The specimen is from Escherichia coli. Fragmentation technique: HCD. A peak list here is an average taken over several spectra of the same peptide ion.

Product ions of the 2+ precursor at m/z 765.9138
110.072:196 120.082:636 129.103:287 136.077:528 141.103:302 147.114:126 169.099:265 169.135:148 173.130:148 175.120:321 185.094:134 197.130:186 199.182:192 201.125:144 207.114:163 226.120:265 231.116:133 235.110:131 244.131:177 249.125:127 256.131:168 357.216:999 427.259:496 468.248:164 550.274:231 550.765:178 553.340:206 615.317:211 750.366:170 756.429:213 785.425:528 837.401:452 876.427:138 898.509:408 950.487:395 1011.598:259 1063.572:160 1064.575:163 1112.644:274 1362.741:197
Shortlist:
- APSYTLIGLFTGYK (0.99)
Molecular formula: C74H111N15O20; Theoretical neutral mass: 1529.8130 Da; Explained intensity: 41%; Order not fixed by the main ion series: A1-P2, G8-L9, T11-Y13
Assigned peaks:
110.072 196 none
120.082 636 imm. F
129.103 287 y1-H2O
136.077 528 imm. Y
141.103 302 a2
147.114 126 y1
169.099 265 b2
169.135 148 none
173.130 148 none
175.120 321 none
185.094 134 none
197.130 186 none
199.182 192 none
201.125 144 none
207.114 163 none
226.120 265 none
231.116 133 none
235.110 131 none
244.131 177 none
249.125 127 none
256.131 168 b3
357.216 999 none
427.259 496 none
468.248 164 y4
550.274 231 none
550.765 178 none
553.340 206 none
615.317 211 y5
750.366 170 none
756.429 213 none
785.425 528 y7
837.401 452 none
876.427 138 none
898.509 408 y8
950.487 395 none
1011.598 259 y9
1063.572 160 none
1064.575 163 none
1112.644 274 y10
1362.741 197 y12